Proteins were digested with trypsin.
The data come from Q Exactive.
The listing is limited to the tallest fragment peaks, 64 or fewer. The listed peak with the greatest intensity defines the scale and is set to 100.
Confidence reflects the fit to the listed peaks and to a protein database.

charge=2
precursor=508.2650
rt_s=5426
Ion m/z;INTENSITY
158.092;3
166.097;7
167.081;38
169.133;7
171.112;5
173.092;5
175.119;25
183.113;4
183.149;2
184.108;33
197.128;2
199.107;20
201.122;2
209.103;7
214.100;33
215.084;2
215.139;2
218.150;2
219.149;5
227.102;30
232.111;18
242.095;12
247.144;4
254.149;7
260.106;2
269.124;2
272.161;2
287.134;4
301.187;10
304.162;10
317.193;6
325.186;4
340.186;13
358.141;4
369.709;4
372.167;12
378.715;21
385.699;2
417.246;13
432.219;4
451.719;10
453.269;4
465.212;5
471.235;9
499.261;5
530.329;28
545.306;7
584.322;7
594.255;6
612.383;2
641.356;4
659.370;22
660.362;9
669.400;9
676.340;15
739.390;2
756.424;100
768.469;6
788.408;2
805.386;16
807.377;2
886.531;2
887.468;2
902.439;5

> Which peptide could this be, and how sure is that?
- LPEMIDAAR (99%)

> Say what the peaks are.
y1+ (175.119), y7+ (805.386), y6+ (676.340), b3+ (340.186), y8++ (451.719), y5+ (545.306), y3+ (317.193), parent-H2O++ (499.261), y8+ (902.439), y4+ (432.219), y1-NH3+ (158.092), a2+ (183.149)
Further peaks fit a co-eluting peptide: AHYVLMNVEC[Carbamidomethyl]SAK (3+), giving b2+ (209.103), y2+ (218.150), b3+ (372.167), y4+ (465.212), b4+ (471.235), b5+ (584.322), y5+ (594.255)